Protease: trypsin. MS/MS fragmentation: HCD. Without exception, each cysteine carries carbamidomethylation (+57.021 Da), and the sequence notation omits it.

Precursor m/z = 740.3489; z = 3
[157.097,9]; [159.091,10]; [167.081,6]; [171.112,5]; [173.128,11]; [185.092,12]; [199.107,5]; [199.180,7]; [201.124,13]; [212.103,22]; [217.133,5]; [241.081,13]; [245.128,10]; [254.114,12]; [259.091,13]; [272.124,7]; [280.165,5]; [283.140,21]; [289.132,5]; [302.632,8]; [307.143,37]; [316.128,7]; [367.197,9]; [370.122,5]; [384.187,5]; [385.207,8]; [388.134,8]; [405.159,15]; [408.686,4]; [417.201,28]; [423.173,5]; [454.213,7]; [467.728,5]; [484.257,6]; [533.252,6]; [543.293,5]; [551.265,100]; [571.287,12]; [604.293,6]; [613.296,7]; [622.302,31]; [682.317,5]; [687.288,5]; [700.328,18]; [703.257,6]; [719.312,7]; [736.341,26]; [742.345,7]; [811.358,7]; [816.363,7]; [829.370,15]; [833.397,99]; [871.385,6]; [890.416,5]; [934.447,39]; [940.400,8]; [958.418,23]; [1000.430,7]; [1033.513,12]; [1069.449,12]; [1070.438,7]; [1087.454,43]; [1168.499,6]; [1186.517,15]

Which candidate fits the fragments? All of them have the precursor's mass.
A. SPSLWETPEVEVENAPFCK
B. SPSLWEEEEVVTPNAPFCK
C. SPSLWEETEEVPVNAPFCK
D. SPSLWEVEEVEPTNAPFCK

It's B: SPSLWEEEEVVTPNAPFCK. The counts of b and y ions that match are 10 for A, 19 for B, 11 for C and 12 for D.

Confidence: 98%
Annotation: y2 = 307.14, y3 = 454.21, y4 = 551.27, y5 = 622.30, y6 = 736.34, y7 = 833.40, y7^2 = 417.20, y8 = 934.45, y8^2 = 467.73, y9 = 1033.51, b2 = 185.09, b3 = 272.12, b4 = 385.21, b5 = 571.29, b6 = 700.33, b7 = 829.37, b8 = 958.42, b9 = 1087.45, b10 = 1186.52, y2-18 = 289.13, y4-18 = 533.25, y6-17 = 719.31, y7-17 = 816.36, y7-17^2 = 408.69, b2-18 = 167.08, b3-18 = 254.11, b4-18 = 367.20, b6-18 = 682.32, b7-18 = 811.36, b8-18 = 940.40, b9-18 = 1069.45, b10-18 = 1168.50, a2 = 157.10, a5 = 543.29, internal-TP-28 = 171.11, internal-SL-28 = 173.13, internal-TP = 199.11, internal-SL = 201.12, internal-PN = 212.10, internal-PF-28 = 217.13, internal-EE-18 = 241.08, internal-PF = 245.13, internal-EE = 259.09, internal-PNA = 283.14, internal-WE = 316.13, internal-EEE-18 = 370.12, internal-TPNA = 384.19, internal-EEE = 388.13, internal-PFC = 405.16, internal-PSLW = 484.26, internal-PSLWE = 613.30, internal-PNAPFC = 687.29, internal-PSLWEE = 742.35, imm. W = 159.09